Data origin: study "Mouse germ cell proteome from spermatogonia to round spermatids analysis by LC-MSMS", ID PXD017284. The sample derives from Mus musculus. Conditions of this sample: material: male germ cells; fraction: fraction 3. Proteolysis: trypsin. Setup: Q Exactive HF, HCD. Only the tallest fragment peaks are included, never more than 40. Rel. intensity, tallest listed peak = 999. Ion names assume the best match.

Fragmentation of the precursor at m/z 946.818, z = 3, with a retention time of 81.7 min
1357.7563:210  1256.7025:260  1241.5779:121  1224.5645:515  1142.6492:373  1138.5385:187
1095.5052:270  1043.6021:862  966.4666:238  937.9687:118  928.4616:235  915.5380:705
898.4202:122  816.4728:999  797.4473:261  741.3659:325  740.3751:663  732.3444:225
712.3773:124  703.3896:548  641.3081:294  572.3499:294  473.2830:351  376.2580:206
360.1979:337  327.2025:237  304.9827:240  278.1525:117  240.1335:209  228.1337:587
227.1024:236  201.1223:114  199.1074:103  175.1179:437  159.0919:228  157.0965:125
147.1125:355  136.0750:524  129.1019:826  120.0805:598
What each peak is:
- 175.12: y1 +R
- 360.20: y4 +GAG
- 473.28: y5 +L
- 572.35: y6 +V
- 703.39: y7 +M
- 816.47: y8 +L
- 915.54: y9 +V
- 1043.60: y10 +Q
- 1142.65: y11 +V
- 1256.70: y12 +N
- 1357.76: y13 +T
- 641.31: b5
- 740.38: b6 +V
- 966.47: b8 +PE
- 1095.51: b9 +E
- 1224.56: b10 +E
- 898.42: b15²⁺
- 732.34: b12-H2O²⁺
- 712.38: a6
- 199.11: internal-PE-CO
- 227.10: internal-PE
- 228.13: internal-VQ
- 327.20: internal-VQV
Top hit: C(+39.99)LLDRVPEEEKETNVQVLMVLGAGR (leaning)
Precursor neutral mass: 2837.432 Da